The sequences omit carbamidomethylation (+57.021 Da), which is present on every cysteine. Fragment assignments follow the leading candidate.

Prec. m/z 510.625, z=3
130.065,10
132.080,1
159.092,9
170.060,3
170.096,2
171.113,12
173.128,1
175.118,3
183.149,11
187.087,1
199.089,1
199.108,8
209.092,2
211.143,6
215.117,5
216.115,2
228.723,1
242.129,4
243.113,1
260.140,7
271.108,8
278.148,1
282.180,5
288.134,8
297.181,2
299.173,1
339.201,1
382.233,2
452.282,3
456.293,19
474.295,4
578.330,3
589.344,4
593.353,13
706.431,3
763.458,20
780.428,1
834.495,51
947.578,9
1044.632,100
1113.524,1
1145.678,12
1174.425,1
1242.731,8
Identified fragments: {"y1 +R": 175.118, "y4 +PAI": 456.293, "y5 +H": 593.353, "y5++": 297.181, "y6 +L": 706.431, "y7 +G": 763.458, "y7++": 382.233, "y8 +A": 834.495, "y9 +I": 947.578, "y9++": 474.295, "y10 +P": 1044.632, "y11 +T": 1145.678, "y12 +P": 1242.731, "b2 +WT": 288.134, "a2": 260.140, "internal-GL": 171.113, "internal-PI-CO": 183.149, "internal-TP": 199.108, "internal-PI": 211.143, "internal-PIA": 282.180, "internal-PIAG": 339.201, "internal-PIAGLH": 589.344, "W immonium": 159.092}
Top hit: WTPTPIAGLHPAIR, very strong
Chemical formula: C72H112N20O17; Theoretical neutral mass: 1528.8514 Da; Share of listed intensity explained: 85%; Protein: F-box only protein 33 (LOC113495616, A0A7E5VPL6); Protein's organism: Trichoplusia ni; Precursor neutral mass: 1528.853 Da; Residues the ladder does not order: W1-T2, P11-I13

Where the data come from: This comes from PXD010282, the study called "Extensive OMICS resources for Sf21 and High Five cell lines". The study covers Spodoptera frugiperda and Trichoplusia ni. The sample: strain: High Five; material: cells; extract: tryptic peptides, high pH reversed-phase prefractionated; method: MaxQuant Andromeda peak list, HCD FTMS. Digestion was done with trypsin. Processing: isotope clusters collapsed and converted to charge 1; other peaks left as measured.